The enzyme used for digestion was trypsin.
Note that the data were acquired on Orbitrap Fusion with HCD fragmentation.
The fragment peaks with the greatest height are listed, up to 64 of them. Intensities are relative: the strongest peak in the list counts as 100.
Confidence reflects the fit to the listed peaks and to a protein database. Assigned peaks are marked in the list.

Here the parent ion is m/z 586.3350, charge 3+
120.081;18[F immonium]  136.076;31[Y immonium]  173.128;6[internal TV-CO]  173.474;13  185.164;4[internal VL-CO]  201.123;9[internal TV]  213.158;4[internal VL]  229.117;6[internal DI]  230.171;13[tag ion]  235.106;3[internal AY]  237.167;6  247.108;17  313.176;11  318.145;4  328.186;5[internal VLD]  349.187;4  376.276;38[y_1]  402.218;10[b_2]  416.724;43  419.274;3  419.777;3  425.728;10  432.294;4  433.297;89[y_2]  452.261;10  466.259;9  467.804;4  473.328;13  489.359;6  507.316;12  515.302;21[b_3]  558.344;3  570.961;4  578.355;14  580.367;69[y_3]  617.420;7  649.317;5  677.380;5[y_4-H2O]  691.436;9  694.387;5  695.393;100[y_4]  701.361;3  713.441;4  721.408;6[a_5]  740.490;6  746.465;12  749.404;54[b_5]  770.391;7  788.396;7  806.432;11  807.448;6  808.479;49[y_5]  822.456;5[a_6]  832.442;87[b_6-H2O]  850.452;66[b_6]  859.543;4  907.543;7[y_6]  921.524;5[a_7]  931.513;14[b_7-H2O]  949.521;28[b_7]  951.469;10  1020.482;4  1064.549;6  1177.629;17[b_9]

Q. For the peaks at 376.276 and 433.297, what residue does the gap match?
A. The gap is 57.021, which matches glycine (G), residue mass 57.021.

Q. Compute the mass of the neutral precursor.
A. Applying (m/z − 1.00728) × 3 yields 1755.983 Da.

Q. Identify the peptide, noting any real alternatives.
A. [+229.1629]-GDIAYTVLDFGK[+229.1629] (99%)